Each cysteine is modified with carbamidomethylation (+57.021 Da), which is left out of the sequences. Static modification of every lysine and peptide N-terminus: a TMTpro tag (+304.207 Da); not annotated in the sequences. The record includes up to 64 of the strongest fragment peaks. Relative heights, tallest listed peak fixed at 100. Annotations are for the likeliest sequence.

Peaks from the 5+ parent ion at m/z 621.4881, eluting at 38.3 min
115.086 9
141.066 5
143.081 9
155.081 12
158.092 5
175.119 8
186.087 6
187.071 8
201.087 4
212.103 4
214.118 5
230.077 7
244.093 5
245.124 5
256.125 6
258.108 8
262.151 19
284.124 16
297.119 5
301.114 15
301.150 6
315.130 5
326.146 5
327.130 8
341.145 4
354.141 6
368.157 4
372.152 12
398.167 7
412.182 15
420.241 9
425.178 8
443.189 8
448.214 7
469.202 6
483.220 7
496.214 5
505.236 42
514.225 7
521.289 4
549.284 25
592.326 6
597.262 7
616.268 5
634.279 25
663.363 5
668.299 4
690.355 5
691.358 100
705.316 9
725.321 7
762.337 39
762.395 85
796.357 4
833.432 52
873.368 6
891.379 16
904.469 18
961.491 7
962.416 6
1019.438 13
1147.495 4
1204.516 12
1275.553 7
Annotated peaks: 691.358 (b4); 762.395 (b5); 833.432 (b6); 505.236 (y5); 762.337 (y8); 549.284 (b2); 634.279 (y6); 262.151 (y2); 904.469 (b7); 891.379 (y9); 284.124 (int. PGE); 301.114 (int. AGGD); 412.182 (int. PGEQ); 1019.438 (y11); 1204.516 (y14); 155.081 (int. PG); 705.316 (y7); 420.241 (b1); 143.081 (int. AA); 115.086 (int. AA-28); 175.119 (y1); 187.071 (int. DA); 258.108 (int. EQ); 1275.553 (y15); 483.220 (int. PGEQA); 230.077 (int. GGD); 448.214 (y4); 961.491 (b8); 186.087 (int. AGG); 873.368 (y9-18); 592.326 (a3); 962.416 (y10); 214.118 (int. AAA); 315.130 (int. GEQ); 245.124 (y2-17); 663.363 (a4); 244.093 (int. GDA); 297.119 (int. GEQ-18); 616.268 (y6-18); 158.092 (y1-17); 521.289 (a2); 201.087 (int. EA); 1147.495 (y13)
Sequence: DEAAAAAGGDAAAAPGEQAGGAGAEGAEGGESR
How sure: 99%
Modifications: only the fixed ones; Chemical formula: C117[13C]7H196N38[15N]2O53; Precursor mass error: -0.2 ppm; Intensity explained: 84%; Bond coverage: 20 of 32; Protein match: Myristoylated alanine-rich C-kinase substrate (Marcks, P30009); Neutral mass: 3102.404 Da; Residues the ladder does not order: G9-Q18, G21-A22, G30-E31

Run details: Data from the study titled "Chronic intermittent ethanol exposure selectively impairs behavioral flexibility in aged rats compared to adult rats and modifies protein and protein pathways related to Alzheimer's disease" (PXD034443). Sample: Rattus norvegicus. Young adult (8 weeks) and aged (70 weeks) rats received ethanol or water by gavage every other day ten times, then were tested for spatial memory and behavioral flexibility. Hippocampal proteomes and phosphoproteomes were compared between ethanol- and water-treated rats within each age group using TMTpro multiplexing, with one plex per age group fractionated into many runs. Recorded for this sample: material: hippocampus; time: young adult (8 weeks old at start); tmt mix: ethanol gavage and water gavage rats; fraction: 19. Protease used: trypsin. Source instrument: Q Exactive HF.